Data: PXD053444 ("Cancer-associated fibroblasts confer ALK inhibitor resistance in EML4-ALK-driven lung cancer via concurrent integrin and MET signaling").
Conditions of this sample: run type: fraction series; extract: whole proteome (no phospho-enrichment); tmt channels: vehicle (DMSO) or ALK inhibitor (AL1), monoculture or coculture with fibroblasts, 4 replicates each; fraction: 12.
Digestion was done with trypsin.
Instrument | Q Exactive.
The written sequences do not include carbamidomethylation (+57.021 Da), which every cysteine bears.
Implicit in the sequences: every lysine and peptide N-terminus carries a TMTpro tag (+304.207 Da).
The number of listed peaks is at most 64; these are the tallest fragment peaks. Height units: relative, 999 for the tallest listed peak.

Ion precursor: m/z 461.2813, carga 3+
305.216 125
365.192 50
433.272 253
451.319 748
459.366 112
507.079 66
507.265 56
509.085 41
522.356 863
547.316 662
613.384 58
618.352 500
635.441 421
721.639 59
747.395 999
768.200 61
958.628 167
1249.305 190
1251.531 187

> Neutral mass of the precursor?
(m/z − 1.00728) × 3 = 1380.822 Da.

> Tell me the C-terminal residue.
Lysine [K].

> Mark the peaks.
451.32: y1 +K, 522.36: y2 +A, 635.44: y3 +L, 433.27: b1 +Q, 547.32: b2 +N, 618.35: b3 +A, 747.40: b4 +E, 305.22: intact tag

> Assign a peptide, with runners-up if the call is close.
QNAELAK
Conf.: very strong